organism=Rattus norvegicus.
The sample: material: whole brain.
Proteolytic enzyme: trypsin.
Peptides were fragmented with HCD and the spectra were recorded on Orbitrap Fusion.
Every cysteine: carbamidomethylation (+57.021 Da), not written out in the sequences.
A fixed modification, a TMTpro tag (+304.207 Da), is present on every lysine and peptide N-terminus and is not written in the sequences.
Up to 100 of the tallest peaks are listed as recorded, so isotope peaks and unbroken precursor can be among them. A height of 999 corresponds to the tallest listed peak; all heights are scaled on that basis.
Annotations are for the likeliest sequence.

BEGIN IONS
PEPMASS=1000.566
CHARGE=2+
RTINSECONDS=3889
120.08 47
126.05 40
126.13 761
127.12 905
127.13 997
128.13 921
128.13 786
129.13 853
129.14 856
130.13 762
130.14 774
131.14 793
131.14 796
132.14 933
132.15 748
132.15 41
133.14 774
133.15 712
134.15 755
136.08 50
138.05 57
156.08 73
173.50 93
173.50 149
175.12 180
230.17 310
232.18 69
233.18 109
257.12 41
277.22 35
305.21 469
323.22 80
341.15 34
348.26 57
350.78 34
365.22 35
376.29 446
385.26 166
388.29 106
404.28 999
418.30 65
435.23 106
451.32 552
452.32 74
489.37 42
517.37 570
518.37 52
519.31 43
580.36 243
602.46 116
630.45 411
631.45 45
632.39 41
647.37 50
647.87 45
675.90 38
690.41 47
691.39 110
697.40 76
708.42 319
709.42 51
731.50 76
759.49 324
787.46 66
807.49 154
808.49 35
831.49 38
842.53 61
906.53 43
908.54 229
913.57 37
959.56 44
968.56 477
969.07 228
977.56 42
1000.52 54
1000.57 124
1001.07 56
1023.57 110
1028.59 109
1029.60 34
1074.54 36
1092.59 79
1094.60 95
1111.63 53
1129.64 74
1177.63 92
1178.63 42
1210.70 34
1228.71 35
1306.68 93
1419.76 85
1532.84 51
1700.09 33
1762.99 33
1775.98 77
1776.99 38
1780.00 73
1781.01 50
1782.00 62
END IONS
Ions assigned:
404.28  b1
127.13  reporter
132.14  reporter
128.13  reporter
127.12  reporter
129.14  reporter
129.13  reporter
131.14  reporter
131.14  reporter
128.13  reporter
130.14  reporter
133.14  reporter
130.13  reporter
126.13  reporter
134.15  reporter
132.15  reporter
133.15  reporter
517.37  b2
451.32  y1
968.56  parent-CH4SO^2
305.21  tag ion
376.29  a1
630.45  b3
759.49  b4
708.42  y3
580.36  y2
908.54  y5
969.07  parent-CH4SO^2 isotope
807.49  y4
1000.57  parent^2
602.46  a3
1023.57  y6
691.39  y3-NH3
1028.59  b7-CH4SO
1094.60  y7
1306.68  y9-CH4SO
1177.63  y8-CH4SO
1419.76  y10-CH4SO
1092.59  b7
731.50  a4
1129.64  b8-CH4SO
452.32  y1 isotope
842.53  b5-CH4SO
1001.07  parent^2 isotope
518.37  b2 isotope
709.42  y3 isotope
1532.84  y11-CH4SO
690.41  y3-H2O
631.45  b3 isotope
959.56  b6-H2O
906.53  b5
489.37  a2
977.56  b6
1178.63  y8-CH4SO isotope
132.15  reporter
913.57  b6-CH4SO
808.49  y4 isotope
1228.71  b9-CH4SO
1029.60  b7-CH4SO isotope
Possible identities:
  VLIEM[+15.9949]ADTVQEK (prob. 0.99)
Modified residues: oxidation on M5
Theoretical neutral mass: 1999.1157 Da
Backbone bonds with an ion: 11 of 11
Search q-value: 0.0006
Source protein: Inactive phospholipase C-like protein 1 (Plcl1, Q62688)
Taxon: Rattus norvegicus
Neutral mass: 1999.117 Da
Residues whose order the peaks leave open: none